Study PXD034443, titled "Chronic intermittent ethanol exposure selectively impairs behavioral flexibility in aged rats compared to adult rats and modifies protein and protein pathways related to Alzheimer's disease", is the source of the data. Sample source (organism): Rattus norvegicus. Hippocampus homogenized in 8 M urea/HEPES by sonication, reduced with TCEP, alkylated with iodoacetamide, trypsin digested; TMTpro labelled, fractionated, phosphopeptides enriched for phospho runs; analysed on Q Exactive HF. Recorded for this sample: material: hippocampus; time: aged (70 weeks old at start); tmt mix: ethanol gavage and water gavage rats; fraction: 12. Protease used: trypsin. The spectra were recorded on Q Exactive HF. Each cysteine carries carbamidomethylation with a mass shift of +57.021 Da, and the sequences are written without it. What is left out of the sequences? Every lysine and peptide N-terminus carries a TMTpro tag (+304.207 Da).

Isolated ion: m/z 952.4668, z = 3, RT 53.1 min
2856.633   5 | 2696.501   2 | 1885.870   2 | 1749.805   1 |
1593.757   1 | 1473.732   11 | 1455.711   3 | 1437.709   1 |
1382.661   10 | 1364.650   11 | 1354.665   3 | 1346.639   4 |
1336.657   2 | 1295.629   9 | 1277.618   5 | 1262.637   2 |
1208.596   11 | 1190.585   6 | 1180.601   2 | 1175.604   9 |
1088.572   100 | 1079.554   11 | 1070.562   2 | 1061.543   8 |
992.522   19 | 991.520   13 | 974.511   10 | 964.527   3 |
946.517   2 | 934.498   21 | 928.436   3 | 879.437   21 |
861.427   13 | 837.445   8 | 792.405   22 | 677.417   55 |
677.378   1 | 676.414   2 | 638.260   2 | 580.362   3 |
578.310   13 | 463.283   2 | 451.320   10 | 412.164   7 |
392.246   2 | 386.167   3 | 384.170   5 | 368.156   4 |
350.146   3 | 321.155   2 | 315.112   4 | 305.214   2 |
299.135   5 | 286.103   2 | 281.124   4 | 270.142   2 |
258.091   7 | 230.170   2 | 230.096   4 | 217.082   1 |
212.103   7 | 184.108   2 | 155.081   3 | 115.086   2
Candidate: SADVDSLSESSPNSSPGPCPEK
Assignment confidence: 0.99
PTMs: only the fixed ones
Chemical formula: C106[13C]14H193N27[15N]4O46S
Calculated monoisotopic mass: 2854.3788 Da
Precursor mass error: -0.1 ppm
Bond coverage: 20 of 21
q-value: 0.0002
Protein's organism: Rattus norvegicus
Order not shown by the fragments: P12-N13
Labelled peaks:
451.320 → y1
580.362 → y2
677.417 → y3
837.445 → y4
934.498 → y5
991.520 → y6
1088.572 → y7
1175.604 → y8
1262.637 → y9
1473.732 → y11
392.246 → b1
463.283 → b2
578.310 → b3
677.378 → b4
792.405 → b5
879.437 → b6
992.522 → b7
1079.554 → b8
1208.596 → b9
1295.629 → b10
1382.661 → b11
1593.757 → b13
1070.562 → y7-H2O
1455.711 → y11-H2O
861.427 → b6-H2O
974.511 → b7-H2O
1061.543 → b8-H2O
1190.585 → b9-H2O
1277.618 → b10-H2O
1364.650 → b11-H2O
1749.805 → b15-H2O
964.527 → a7
1180.601 → a9
1354.665 → a11
155.081 → int. PG
184.108 → int. PN-CO
212.103 → int. PN
217.082 → int. SE
230.096 → int. PC-CO
258.091 → int. PC
281.124 → int. SPN-H2O
299.135 → int. SPN
315.112 → int. GPC
386.167 → int. SSPN
412.164 → int. PGPC
638.260 → int. PGPCPE
305.214 → intact tag